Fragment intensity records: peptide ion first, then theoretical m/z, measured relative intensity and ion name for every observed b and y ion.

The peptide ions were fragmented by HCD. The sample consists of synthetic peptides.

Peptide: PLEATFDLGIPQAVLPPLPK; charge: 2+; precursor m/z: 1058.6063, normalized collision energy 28
1705.989, 3% (y16); 1604.941, 6% (y15); 1565.857, 6% (b15); 1457.873, 9% (y14); 1452.773, 2% (b14);
1353.705, 1% (b13); 1342.846, 10% (y13); 1229.762, 30% (y12); 1172.740, 8% (y11); 1059.656, 100% (y10);
1057.556, 30% (b10); 962.603, 1% (y9); 944.472, 20% (b9); 887.451, 10% (b8); 834.545, 2% (y8);
774.367, 16% (b7); 763.508, 2% (y7); 664.439, 12% (y6); 659.340, 6% (b6); 551.355, 76% (y5);
512.271, 10% (b5); 454.302, 3% (y4); 411.224, 14% (b4); 340.187, 13% (b3); 244.166, 9% (y2);
211.144, 7% (b2)

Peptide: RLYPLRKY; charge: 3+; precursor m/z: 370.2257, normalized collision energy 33
676.414, 66% (y5); 643.393, 5% (b5); 579.361, 44% (y4); 466.277, 27% (y3); 464.298, 10% (b7++);
433.256, 73% (b3); 400.250, 10% (b6++); 338.711, 17% (y5++); 310.176, 22% (y2); 270.192, 100% (b2);
182.081, 29% (y1)

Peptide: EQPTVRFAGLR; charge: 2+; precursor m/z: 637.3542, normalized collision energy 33
1099.589, 15% (b10); 1016.600, 8% (y9); 986.505, 4% (b9); 929.484, 1% (b8); 711.378, 4% (b6);
572.833, 100% (y10++); 563.330, 15% (y5); 508.804, 37% (y9++); 416.262, 6% (y4); 409.753, 3% (y7++);
345.224, 4% (y3); 288.203, 3% (y2); 258.108, 18% (b2); 175.119, 45% (y1)

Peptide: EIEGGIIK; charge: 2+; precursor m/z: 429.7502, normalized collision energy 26
729.451, 1% (y7); 616.366, 100% (y6); 487.324, 77% (y5); 430.302, 8% (y4); 373.281, 4% (y3);
365.229, 4% (y7++); 308.687, 3% (y6++); 260.197, 26% (y2); 243.134, 6% (b2); 147.113, 30% (y1)

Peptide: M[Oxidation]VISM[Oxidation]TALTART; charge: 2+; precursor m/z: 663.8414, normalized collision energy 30
1179.640, 4% (y11); 1080.572, 63% (y10); 967.488, 100% (y9); 880.456, 20% (y8); 879.431, 1% (b8);
766.347, 3% (b7); 733.420, 37% (y7); 695.310, 2% (b6); 632.373, 27% (y6); 604.312, 2% (b11++);
590.324, 1% (y11++); 561.336, 22% (y5); 540.790, 4% (y10++); 484.247, 3% (y9++); 448.251, 30% (y4);
447.227, 7% (b4); 440.731, 2% (y8++); 360.195, 80% (b3); 347.204, 12% (y3); 276.167, 8% (y2);
247.111, 85% (b2)